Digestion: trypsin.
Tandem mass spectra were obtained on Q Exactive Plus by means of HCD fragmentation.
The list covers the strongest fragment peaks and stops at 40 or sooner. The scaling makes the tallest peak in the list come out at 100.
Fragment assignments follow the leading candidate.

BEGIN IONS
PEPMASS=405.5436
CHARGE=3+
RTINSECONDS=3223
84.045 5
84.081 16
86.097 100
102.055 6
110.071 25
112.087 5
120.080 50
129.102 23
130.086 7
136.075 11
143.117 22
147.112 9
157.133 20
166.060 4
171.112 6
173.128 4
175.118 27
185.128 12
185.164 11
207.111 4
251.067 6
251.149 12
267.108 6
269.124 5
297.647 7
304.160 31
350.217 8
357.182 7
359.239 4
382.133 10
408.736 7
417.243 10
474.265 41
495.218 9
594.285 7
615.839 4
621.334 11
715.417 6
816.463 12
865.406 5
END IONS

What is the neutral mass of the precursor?
The m/z less the proton mass (1.00728), all multiplied by 3, is 1213.609 Da.

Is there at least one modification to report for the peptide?
Yes, it carries deamidation on N5.

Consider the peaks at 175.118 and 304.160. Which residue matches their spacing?
Measured gap 129.042 versus residue mass 129.043: a match to glutamate (E).

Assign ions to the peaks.
86.097: imm(L/I) | 120.080: imm(F) | 474.265: y4 | 304.160: y2 | 175.118: y1 | 110.071: imm(H) | 143.117: internal GI-28 | 251.149: internal LH | 185.164: a2 | 621.334: y5 | 417.243: y3 | 382.133: internal HEN[+0.9840] | 495.218: internal LHEN[+0.9840] | 350.217: b3 | 594.285: b5 | 297.647: b5^2+ | 171.112: internal GI | 102.055: imm(E) | 267.108: internal HE | 84.045: imm(E-18) | 865.406: y7 | 112.087: imm(R-17)

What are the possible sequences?
#1 VLHEN[+0.9840]FGIER: 95%

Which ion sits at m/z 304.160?
m/z 304.160 is identified as y2, representing the last 2 residues (ER), charge 1+.

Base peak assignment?
Peak m/z 86.097 -> imm(L/I): the immonium ion of leucine or isoleucine.